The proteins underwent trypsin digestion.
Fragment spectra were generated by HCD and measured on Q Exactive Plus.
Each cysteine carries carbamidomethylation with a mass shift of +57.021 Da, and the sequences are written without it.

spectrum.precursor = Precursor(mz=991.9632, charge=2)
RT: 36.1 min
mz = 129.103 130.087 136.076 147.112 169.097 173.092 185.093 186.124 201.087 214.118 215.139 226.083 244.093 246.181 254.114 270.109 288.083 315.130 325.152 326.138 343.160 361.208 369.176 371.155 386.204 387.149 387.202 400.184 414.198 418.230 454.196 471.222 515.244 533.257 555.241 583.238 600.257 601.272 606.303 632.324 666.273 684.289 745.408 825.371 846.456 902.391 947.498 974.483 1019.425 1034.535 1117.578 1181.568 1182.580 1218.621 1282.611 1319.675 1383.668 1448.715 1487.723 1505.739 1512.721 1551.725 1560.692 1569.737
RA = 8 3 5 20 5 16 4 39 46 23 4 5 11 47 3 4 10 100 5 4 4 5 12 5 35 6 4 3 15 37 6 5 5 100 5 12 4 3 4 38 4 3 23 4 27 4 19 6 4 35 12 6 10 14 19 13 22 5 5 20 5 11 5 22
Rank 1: AENVGETTM(ox)STTLVN(deam)GDVK [very high]
Modifications: oxidation on M9 and deamidation on N15; Molecular formula: C80H135N21O35S; Error: -1.6 ppm; Bonds covered: 17 of 18; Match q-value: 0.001; Measured neutral mass: 1981.912 Da
Explained peaks: {"129.10": "y_1-H2O", "130.09": "y_1-NH3", "147.11": "y_1", "173.09": "a_2", "186.12": "int. NV-CO", "201.09": "b_2", "214.12": "int. NV", "215.14": "int. TL", "226.08": "int. EN-H2O", "244.09": "int. EN", "246.18": "y_2", "288.08": "int. N(deam)GD", "315.13": "b_3", "325.15": "int. ENV-H2O", "343.16": "int. ENV", "361.21": "y_3", "386.20": "a_4", "387.15": "int. VN(deam)GD", "400.18": "int. ENVG", "414.20": "b_4", "418.23": "y_4", "454.20": "b_5-NH3", "471.22": "b_5", "515.24": "y_5-H2O", "533.26": "y_5", "583.24": "b_6-NH3", "600.26": "b_6", "632.32": "y_6", "684.29": "b_7-NH3", "745.41": "y_7", "846.46": "y_8", "947.50": "y_9", "1034.54": "y_10", "1117.58": "y_11-CH4SO", "1181.57": "y_11", "1218.62": "y_12-CH4SO", "1282.61": "y_12", "1319.68": "y_13-CH4SO", "1383.67": "y_13", "1448.72": "y_14-CH4SO", "1505.74": "y_15-CH4SO", "1512.72": "y_14", "1551.73": "y_15-H2O", "1569.74": "y_15"}